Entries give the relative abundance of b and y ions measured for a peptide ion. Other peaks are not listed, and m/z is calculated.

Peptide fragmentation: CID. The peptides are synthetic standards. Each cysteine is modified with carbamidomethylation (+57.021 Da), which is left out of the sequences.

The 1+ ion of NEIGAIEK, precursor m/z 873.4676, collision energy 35
276.155 11 "y2"
357.177 23 "b3"
389.239 36 "y3"
414.198 13 "b4"
460.277 13 "y4"
485.235 58 "b5"
517.298 54 "y5"
598.320 32 "b6"
630.382 100 "y6"
727.362 24 "b7"
759.425 27 "y7"

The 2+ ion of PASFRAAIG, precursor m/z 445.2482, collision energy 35
169.097 17 "b2"
189.123 8 "y2"
256.129 6 "b3"
280.153 3 "b5^2"
315.672 6 "b6^2"
317.687 2 "y6^2"
331.198 2 "y4"
351.190 63 "b7^2"
361.203 3 "y7^2"
396.722 3 "y8^2"
403.198 10 "b4"
407.732 100 "b8^2"
487.299 11 "y5"
559.299 13 "b5"
630.336 5 "b6"
634.367 10 "y6"
701.373 49 "b7"
721.399 84 "y7"
792.436 25 "y8"
814.457 2 "b8"

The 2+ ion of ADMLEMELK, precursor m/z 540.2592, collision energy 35
187.071 9 "b2"
260.197 10 "y2"
318.112 23 "b3"
389.239 11 "y3"
431.196 23 "b4"
447.227 52 "y7^2"
504.741 3 "y8^2"
520.280 35 "y4"
560.238 14 "b5"
649.323 100 "y5"
691.279 8 "b6"
762.407 55 "y6"
820.322 11 "b7"
893.447 48 "y7"
933.406 18 "b8"
1008.474 2 "y8"